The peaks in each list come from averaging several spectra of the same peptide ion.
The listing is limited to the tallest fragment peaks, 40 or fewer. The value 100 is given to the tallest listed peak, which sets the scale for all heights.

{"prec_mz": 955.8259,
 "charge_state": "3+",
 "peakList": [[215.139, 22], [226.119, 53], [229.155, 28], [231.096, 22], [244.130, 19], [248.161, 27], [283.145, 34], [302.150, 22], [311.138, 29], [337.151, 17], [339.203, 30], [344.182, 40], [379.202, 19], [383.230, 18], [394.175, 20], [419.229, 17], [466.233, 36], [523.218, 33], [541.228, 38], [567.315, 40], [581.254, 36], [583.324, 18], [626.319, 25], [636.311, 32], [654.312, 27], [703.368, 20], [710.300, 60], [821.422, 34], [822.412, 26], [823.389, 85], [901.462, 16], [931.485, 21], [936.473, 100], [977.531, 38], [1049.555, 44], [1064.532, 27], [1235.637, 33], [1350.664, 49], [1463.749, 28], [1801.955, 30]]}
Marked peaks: 248.161 [y2 +TK]; 379.202 [y3 +M]; 466.233 [y4 +S]; 710.300 [y6 +ED]; 823.389 [y7 +L]; 936.473 [y8 +L]; 1049.555 [y9 +L]; 1235.637 [y10 +W]; 1350.664 [y11 +D]; 1463.749 [y12 +L]; 1801.955 [y15 +PQL]; 901.462 [y23³⁺]; 311.138 [b2 +YF]; 541.228 [b4 +TE]; 654.312 [b5 +I]; 822.412 [b7 +PA]; 1064.532 [b9 +LE]; 394.175 [b3-H2O]; 523.218 [b4-H2O]; 636.311 [b5-H2O]; 283.145 [a2]; 626.319 [a5]; 226.119 [internal PQ]; 231.096 [internal TE]; 339.203 [internal PQL]; 344.182 [internal TEI]; 567.315 [internal PQLLD]
Proposed sequence: YFTEIPALEPQLLDWLLLEDSMTK (prob. 99%)
Modified residues: none
Formula: C134H205N27O40S
Calculated monoisotopic mass: 2864.4558 Da
Explained intensity: 77%
Order not shown by the fragments: T3-E4, P6-A7, L8-E9, P10-L12, E19-D20, T23-K24

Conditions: This sample is of Escherichia coli origin. Ion dissociation was performed by HCD.